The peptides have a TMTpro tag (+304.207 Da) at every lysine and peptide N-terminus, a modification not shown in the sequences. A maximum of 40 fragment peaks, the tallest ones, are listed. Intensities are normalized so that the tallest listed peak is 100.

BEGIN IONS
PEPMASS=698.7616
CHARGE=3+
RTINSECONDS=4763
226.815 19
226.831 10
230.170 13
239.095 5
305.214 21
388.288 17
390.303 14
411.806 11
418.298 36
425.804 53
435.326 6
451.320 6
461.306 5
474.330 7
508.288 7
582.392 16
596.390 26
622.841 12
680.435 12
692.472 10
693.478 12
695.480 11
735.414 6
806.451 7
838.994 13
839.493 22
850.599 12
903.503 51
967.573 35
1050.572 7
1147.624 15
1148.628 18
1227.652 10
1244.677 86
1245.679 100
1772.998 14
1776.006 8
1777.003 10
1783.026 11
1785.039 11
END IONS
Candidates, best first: {"LKPPFPAVQGYLR": "99%"}
Monoisotopic mass: 2093.2647 Da; Intensity explained: 70%; Bond coverage: 8 of 12; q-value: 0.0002; Protein match: NADH-quinone oxidoreductase subunit F (nuoF, Q6MIR7); Protein's organism: Bdellovibrio bacteriovorus; Order taken from the database: V8-Q9, G10-R13
Peak annotations: cleaved tag 305.214, a1 390.303, b1 418.298, b2++ 425.804, b3++ 474.330, y4 508.288, b5++ 596.390, y11++ 622.841, b7++ 680.435, y6 735.414, y7 806.451, y12++ 838.994, y12++ iso1 839.493, b2 850.599, y8 903.503, y9 1050.572, y10 1147.624, y10 iso1 1148.628, y11-NH3 1227.652, y11 1244.677, y11 iso1 1245.679

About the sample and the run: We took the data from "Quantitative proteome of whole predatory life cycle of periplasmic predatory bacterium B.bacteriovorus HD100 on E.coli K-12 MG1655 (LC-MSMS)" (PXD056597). The sample is from Bdellovibrio bacteriovorus HD100. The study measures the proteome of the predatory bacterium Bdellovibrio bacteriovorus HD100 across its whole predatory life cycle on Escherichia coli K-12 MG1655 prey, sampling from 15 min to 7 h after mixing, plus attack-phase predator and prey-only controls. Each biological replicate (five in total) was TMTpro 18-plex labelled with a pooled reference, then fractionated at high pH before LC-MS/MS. Experimental condition: strain: HD100 and K-12 MG1655; material: cell pellet; genotype: wild type; medium: Ca/HEPES buffer. The proteins had been digested by trypsin. The instrument used was Orbitrap Fusion Lumos.